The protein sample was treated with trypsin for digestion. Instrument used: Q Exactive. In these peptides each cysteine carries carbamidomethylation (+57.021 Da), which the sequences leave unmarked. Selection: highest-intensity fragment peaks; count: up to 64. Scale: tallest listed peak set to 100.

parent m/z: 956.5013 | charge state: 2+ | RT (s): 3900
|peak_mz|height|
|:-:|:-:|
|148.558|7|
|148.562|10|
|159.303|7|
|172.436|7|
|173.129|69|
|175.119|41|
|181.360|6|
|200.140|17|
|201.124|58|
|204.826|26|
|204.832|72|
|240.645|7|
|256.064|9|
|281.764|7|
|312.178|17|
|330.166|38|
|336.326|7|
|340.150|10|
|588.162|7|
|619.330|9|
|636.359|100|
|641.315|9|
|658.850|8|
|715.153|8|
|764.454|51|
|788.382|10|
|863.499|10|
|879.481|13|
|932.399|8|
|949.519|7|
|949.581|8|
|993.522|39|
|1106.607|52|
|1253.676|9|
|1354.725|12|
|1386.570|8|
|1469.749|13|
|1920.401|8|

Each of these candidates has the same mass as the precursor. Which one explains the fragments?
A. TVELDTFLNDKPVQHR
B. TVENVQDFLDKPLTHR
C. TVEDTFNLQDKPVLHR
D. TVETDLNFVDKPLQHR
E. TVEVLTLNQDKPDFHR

A
Matched b and y ions by option: 12 for A, 4 for B, 4 for C, 5 for D and 4 for E.

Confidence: 99%
Fragment annotation:
- a2, 173.129
- y1, 175.119
- b2, 201.124
- y2, 312.178
- b3, 330.166
- y5-NH3, 619.330
- y5, 636.359
- b6-H2O, 641.315
- y6, 764.454
- b7-H2O, 788.382
- y7, 879.481
- y8, 993.522
- y9, 1106.607
- y10, 1253.676
- y11, 1354.725
- y12, 1469.749